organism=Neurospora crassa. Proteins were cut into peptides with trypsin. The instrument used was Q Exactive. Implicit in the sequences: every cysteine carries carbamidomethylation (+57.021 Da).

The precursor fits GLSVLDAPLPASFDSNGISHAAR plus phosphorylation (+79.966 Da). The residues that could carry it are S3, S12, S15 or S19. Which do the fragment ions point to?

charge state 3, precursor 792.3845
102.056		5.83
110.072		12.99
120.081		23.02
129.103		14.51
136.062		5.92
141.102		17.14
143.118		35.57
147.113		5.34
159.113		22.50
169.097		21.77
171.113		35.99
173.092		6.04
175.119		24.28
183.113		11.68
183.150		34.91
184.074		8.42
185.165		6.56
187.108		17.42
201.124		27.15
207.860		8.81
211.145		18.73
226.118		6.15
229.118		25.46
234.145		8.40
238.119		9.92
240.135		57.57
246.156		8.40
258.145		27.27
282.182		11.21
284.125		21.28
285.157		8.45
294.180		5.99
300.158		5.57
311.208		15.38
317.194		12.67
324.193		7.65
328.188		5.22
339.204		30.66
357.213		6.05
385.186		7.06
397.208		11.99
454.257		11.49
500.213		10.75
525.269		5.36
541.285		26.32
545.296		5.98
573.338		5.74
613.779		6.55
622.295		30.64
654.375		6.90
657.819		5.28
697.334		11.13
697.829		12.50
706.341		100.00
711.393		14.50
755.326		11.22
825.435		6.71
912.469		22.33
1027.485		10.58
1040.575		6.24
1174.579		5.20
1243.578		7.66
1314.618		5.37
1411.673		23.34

S12, not S15, is consistent with y9 at 912.469, y10 at 1027.485 and y11 at 1174.579. For y5 at 541.285, y7 at 711.393 and y9 at 912.469, S12 gives a match and placement on S19 gives none. Agreement with b3 at 258.145, b4 at 357.213 and y14++ at 755.326 is found for S12 but not for S3. S12 is the site: GLSVLDAPLPAS(+79.97)FDSNGISHAAR.

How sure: 99%
Assignments:
110.072  imm H
120.081  imm F
141.102  int. AP-CO
143.118  a2
159.113  int. SV-CO
169.097  int. AP
171.113  b2
175.119  y1
183.113  int. LS-H2O
183.150  int. PL-CO
187.108  int. SV
201.124  int. LS
211.145  int. PL
229.118  int. LD
240.135  b3-H2O
246.156  y2
258.145  b3
282.182  int. APL
284.125  int. DAP
285.157  int. NGI
300.158  int. LDA
317.194  y3
328.188  int. VLD
339.204  b4-H2O
357.213  b4
397.208  int. LDAP
454.257  y4
541.285  y5
622.295  y12-H3PO4++
654.375  y6
657.819  y13-H3PO4++
706.341  y14-H3PO4++
711.393  y7
755.326  y14++
825.435  y8
912.469  y9
1027.485  y10
1174.579  y11
1243.578  y12-H3PO4
1314.618  y13-H3PO4
1411.673  y14-H3PO4